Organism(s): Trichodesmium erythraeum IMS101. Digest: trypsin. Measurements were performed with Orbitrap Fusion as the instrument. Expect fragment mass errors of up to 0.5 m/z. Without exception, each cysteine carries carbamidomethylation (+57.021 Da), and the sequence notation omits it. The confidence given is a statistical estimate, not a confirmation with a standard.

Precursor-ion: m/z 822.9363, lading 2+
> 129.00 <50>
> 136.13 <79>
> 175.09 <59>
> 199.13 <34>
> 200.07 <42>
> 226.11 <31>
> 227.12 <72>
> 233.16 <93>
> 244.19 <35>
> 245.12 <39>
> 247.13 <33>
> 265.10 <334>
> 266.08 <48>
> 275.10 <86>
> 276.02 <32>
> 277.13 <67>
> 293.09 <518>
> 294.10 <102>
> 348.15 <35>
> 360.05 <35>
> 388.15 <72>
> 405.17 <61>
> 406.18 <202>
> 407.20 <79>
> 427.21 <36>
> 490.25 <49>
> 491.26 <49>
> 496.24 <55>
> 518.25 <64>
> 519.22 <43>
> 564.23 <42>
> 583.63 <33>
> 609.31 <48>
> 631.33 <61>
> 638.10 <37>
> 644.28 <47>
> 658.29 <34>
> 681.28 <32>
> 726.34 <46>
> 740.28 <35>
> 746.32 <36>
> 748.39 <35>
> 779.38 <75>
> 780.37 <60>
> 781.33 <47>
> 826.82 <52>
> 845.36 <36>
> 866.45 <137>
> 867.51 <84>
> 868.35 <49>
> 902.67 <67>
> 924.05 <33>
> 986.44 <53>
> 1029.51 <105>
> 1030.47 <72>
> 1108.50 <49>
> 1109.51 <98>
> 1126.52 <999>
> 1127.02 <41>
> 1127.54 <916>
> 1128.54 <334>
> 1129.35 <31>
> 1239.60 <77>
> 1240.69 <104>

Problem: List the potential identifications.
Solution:
#1 EYLLPYSGIIYASR: 99%

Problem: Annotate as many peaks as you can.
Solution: 136.13 (imm(Y)) | 175.09 (y(1)) | 244.19 (y(2)-H2O) | 245.12 (y(2)-NH3) | 265.10 (a(2)) | 275.10 (b(2)-H2O) | 293.09 (b(2)) | 388.15 (b(3)-H2O) | 406.18 (b(3)) | 496.24 (y(4)) | 519.22 (b(4)) | 609.31 (y(5)) | 866.45 (y(8) or b(7)) | 1029.51 (y(9)) | 1030.47 (y(9) M+1) | 1108.50 (y(10)-H2O) | 1109.51 (y(10)-NH3) | 1126.52 (y(10)) | 1239.60 (y(11))

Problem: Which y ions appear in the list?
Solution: y1, y4, y5, y9, y10 and y11.

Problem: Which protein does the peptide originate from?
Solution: Uncharacterized protein (Tery_4120, Q10X96), residues 951 to 964.